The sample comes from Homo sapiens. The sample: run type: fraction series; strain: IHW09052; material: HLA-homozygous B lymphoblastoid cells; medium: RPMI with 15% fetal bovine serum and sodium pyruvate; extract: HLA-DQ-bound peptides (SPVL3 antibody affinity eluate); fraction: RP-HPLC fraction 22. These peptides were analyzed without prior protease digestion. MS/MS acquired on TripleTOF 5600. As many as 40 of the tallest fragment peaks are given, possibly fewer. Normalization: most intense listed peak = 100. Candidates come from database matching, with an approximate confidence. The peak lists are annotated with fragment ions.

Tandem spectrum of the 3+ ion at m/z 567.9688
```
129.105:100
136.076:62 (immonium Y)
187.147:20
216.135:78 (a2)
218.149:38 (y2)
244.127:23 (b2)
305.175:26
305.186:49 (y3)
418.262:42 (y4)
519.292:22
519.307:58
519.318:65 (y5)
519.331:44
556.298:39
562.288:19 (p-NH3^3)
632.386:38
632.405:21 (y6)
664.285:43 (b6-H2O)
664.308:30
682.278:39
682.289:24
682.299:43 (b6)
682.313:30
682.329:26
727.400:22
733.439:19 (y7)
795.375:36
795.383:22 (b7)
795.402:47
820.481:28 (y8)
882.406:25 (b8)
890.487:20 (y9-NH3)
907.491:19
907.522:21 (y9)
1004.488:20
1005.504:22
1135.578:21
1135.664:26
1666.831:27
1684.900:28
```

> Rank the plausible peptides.
1. KDSTYSLSSTLTLSKA [secure, 99%]